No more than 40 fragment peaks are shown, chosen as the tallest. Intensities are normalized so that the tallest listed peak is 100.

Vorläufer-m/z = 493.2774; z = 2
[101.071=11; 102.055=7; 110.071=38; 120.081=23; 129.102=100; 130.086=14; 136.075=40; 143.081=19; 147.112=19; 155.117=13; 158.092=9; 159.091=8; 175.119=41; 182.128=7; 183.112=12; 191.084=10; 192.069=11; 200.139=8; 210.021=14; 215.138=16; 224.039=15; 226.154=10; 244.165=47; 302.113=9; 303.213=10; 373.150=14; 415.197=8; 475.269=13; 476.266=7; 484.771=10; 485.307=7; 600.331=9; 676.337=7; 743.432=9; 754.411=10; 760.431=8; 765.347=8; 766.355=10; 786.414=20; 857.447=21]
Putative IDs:
- KAWDLQPK | high, 99%
Modified residues: none
Elemental formula: C46H72N12O12
Monoisotopic mass: 984.5393 Da
Mass error: +1.0 ppm
Intensity explained: 47%
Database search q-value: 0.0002
Residues the ladder does not order: L5-Q6
What each peak is: [(101.071, "immonium Q"), (129.102, "y1-H2O"), (130.086, "y1-NH3"), (147.112, "y1"), (159.091, "immonium W"), (182.128, "b2-H2O"), (183.112, "b2-NH3"), (200.139, "b2"), (226.154, "y2-H2O"), (244.165, "y2"), (373.150, "int(AWD)"), (415.197, "int(WDL)"), (485.307, "y4"), (600.331, "y5"), (786.414, "y6"), (857.447, "y7")]

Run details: enzyme=trypsin. Instrument = Q Exactive HF.